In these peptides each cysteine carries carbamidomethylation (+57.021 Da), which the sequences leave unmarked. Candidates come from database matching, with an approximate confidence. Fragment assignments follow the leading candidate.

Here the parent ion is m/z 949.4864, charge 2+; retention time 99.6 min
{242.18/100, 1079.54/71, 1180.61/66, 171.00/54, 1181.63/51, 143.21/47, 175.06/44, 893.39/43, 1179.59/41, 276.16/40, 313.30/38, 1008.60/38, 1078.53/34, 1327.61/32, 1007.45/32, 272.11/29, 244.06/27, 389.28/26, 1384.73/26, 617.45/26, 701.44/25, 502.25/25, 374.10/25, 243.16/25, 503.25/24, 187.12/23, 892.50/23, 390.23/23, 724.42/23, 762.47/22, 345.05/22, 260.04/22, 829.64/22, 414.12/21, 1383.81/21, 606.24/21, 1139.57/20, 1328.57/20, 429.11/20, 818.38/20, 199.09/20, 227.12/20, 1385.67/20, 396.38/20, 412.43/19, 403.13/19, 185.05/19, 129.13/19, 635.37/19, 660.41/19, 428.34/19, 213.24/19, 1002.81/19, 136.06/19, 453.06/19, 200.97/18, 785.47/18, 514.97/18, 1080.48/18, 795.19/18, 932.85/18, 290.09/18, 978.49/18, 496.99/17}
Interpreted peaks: {"y1 +R": 175.06, "y2 +T": 276.16, "y3 +I": 389.28, "y4 +L": 502.25, "y5 +D": 617.45, "y7 +FQ": 892.50, "y8 +D": 1007.45, "y9 +A": 1078.53, "y10 +T": 1179.59, "y12 +GF": 1383.81, "b2 +AV": 171.00, "b3 +A": 242.18, "b4 +A": 313.30, "b5 +T": 414.12, "b5-H2O": 396.38, "b8-H2O": 701.44, "a2": 143.21}
Hits:
- AVAATTGFTADFQDLITR: almost certain
Modifications: none | Chemical formula: C84H132N22O28 | Intensity explained: 35% | Cleavages seen: 14 of 17 | Protein: 3-oxoadipate enol-lactone hydrolase/4-carboxymuconolactone decarboxylase (MSMEI_2542, I7FBV6) | Residues: 28-45 | Taxon: Mycolicibacterium smegmatis | Residues the ladder does not order: A1-V2, G7-F8, F12-Q13

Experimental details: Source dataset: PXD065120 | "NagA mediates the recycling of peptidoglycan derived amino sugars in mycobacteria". The sample was taken from Mycolicibacterium smegmatis. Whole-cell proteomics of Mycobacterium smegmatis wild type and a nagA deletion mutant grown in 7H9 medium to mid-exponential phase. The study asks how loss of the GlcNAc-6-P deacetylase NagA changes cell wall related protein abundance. The sample: material: whole cells; medium: Middlebrook 7H9; time: mid-exponential phase (OD600 0.8); genotype: nagA deletion mutant. Digestion of the proteins employed trypsin. Measurements were performed with Orbitrap Fusion as the instrument. MS2 resolution: low (0.5 m/z tolerance).